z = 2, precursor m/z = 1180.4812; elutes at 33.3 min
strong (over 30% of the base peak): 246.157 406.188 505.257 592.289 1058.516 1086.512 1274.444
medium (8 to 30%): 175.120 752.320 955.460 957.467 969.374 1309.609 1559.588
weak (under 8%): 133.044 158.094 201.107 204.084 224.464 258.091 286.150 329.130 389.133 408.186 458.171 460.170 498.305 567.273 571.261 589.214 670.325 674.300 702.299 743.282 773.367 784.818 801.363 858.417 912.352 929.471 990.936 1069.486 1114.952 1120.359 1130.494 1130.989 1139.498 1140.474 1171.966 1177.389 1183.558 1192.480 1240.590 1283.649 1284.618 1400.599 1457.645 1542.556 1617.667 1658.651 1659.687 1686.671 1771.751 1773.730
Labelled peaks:
mz,ion
406.19,y3
1086.51,b9
1274.44,y11
592.29,y5
505.26,y4
246.16,y2
1058.52,a9
175.12,y1
969.37,b17-NH3^2
957.47,b8
1559.59,y13
458.17,int PC(cam)AE
1658.65,y14
1240.59,b11
589.21,b5
702.30,b6
801.36,b7
329.13,int PC(cam)A
571.26,int PC(cam)AEL
1120.36,y9
460.17,b4
258.09,int PC(cam)
286.15,int RE
1771.75,y15
389.13,b3
1114.95,y19^2
670.33,int PC(cam)AELV
1183.56,b10
743.28,y6
1069.49,b9-NH3
1457.65,b13
498.31,int ELVR
1177.39,y10
1617.67,b14
674.30,a6
1542.56,y13-NH3
929.47,a8
773.37,a7
1171.97,parent-NH3^2
133.04,imm(C(cam))
201.11,a2
158.09,y1-NH3
Best candidate: MPC(cam)AELVREPGC(cam)GC(cam)C(triox)SVC(cam)AR (confidence 90%)
Mods: carbamidomethylation on C3, carbamidomethylation on C12, carbamidomethylation on C14, trioxidation on C15 and carbamidomethylation on C18
Chemical formula: C89H150N30O33S6
Calculated mass: 2358.9306 Da
Mass error: +7.3 ppm
Explained intensity: 85%
Backbone bonds with an ion: 17 of 19
Source protein: Insulin-like growth factor-binding protein 2 (IGFBP2, P18065)
Precursor neutral mass: 2358.948 Da

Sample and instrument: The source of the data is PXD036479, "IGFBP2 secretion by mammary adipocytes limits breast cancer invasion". Species of origin: Homo sapiens. Digested with trypsin. Recorded with HCD fragmentation (instrument: Q Exactive HF).